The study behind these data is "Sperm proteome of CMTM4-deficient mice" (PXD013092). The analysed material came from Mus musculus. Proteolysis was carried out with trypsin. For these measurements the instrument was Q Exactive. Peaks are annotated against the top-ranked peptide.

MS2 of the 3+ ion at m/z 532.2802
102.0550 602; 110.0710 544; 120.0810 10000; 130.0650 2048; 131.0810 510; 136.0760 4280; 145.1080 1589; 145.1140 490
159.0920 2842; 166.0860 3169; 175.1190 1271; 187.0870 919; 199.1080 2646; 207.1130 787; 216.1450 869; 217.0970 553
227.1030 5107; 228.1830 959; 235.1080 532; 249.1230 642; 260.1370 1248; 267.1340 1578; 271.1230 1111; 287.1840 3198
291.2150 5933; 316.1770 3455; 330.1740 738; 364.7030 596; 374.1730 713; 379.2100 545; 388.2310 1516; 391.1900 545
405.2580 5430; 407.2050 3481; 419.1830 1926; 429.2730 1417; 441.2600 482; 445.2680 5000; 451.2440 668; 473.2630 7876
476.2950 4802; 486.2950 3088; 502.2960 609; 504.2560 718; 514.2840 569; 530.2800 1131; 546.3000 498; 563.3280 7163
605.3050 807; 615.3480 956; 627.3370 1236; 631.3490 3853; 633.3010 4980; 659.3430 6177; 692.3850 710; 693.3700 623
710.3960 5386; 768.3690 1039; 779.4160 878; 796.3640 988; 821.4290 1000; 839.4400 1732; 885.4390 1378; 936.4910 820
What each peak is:
- y1 +K(itraq4), 291.2150
- y2 +N, 405.2580
- y3 +A, 476.2950
- y4 +S, 563.3280
- y5 +F, 710.3960
- y6 +E, 839.4400
- y7 +P, 936.4910
- b1 +(itraq4)-A, 216.1450
- b2 +A, 287.1840
- b3 +W, 473.2630
- b4 +W, 659.3430
- b6 +PE, 885.4390
- y2-17, 388.2310
- y4-17, 546.3000
- y5-18, 692.3850
- y5-17, 693.3700
- y6-18, 821.4290
- a3, 445.2680
- a4, 631.3490
- internal PE-28, 199.1080
- internal FS-28, 207.1130
- internal FS-18, 217.0970
- internal PE, 227.1030
- internal FS, 235.1080
- internal PEF, 374.1730
- Imm-E, 102.0550
- Imm-F, 120.0810
- Imm-W, 159.0920
- cleaved tag, 145.1080
Top candidate: (itraq4)-AAWWPEFSANK(itraq4) - firm, 99%
Monoisotopic mass: 1593.8183 Da; Precursor mass error: +0.3 ppm; Matched intensity: 64%; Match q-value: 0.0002; Protein match: Peroxisomal acyl-coenzyme A oxidase 3 (Acox3, Q9EPL9); Organism: Mus musculus; Neutral mass: 1593.819 Da; Residues whose order the peaks leave open: none